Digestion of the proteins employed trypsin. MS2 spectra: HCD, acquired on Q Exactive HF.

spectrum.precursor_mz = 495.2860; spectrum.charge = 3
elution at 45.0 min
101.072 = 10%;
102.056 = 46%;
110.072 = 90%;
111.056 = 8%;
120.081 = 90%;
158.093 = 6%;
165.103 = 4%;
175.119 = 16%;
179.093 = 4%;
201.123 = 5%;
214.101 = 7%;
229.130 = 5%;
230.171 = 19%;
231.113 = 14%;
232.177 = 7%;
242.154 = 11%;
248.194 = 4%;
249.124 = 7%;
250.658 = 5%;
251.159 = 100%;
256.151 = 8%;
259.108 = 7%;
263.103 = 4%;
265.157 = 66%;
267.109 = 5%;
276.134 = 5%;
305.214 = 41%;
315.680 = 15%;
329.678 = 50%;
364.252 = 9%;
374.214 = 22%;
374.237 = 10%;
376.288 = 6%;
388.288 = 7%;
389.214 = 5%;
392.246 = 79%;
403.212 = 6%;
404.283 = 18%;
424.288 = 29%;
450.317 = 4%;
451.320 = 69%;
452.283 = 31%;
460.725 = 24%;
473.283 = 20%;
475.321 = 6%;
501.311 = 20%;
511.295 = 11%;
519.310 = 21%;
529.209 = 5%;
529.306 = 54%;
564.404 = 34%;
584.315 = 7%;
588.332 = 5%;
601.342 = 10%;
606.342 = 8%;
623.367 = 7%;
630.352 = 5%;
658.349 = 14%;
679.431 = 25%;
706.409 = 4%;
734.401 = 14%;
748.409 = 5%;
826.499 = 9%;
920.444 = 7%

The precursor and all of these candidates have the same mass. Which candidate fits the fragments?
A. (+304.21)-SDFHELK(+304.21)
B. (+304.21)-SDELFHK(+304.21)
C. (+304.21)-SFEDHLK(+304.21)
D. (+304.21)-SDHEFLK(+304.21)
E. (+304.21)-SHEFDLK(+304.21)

Option: E; peptide: (+304.21)-SHEFDLK(+304.21).

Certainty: secure
Ion assignments:
451.320 y1+
564.404 y2+
679.431 y3+
826.499 y4+
392.246 b1+
529.306 b2+
265.157 b2++
658.349 b3+
329.678 b3++
403.212 b4++
920.444 b5+
460.725 b5++
511.295 b2-H2O+
256.151 b2-H2O++
364.252 a1+
501.311 a2+
630.352 a3+
263.103 int FD
267.109 int HE
102.056 imm E
110.072 imm H
120.081 imm F
305.214 intact tag